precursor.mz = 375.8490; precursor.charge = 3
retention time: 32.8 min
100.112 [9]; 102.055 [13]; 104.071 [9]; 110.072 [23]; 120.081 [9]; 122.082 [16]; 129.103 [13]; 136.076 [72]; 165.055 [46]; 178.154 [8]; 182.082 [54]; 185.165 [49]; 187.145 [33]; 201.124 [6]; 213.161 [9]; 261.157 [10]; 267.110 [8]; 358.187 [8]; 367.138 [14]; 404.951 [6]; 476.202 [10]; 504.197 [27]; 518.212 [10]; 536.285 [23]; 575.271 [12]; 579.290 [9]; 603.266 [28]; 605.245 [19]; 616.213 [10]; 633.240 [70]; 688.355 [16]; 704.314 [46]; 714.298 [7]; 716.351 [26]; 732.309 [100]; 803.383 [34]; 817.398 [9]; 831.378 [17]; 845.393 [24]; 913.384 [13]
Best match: LVDNHHEVY [near certain]
Intensity explained: 40%
Bond coverage: 5 of 8
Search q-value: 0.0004
Neutral mass: 1124.525 Da
Peaks accounted for: [(182.08, "y1"), (913.38, "y7"), (213.16, "b2"), (579.29, "b5"), (716.35, "b6"), (845.39, "b7"), (185.17, "a2"), (688.36, "a6"), (817.40, "a7"), (367.14, "int(DNH)"), (504.20, "int(DNHH)"), (518.21, "int(NHHE)"), (102.06, "imm(E)"), (110.07, "imm(H)"), (136.08, "imm(Y)")]

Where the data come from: Species sampled: Homo sapiens. Experimental condition: strain: HCT116; material: colon cancer cells. A protease was not used on the sample before the peptides were measured. These spectra were measured on Orbitrap Fusion Lumos.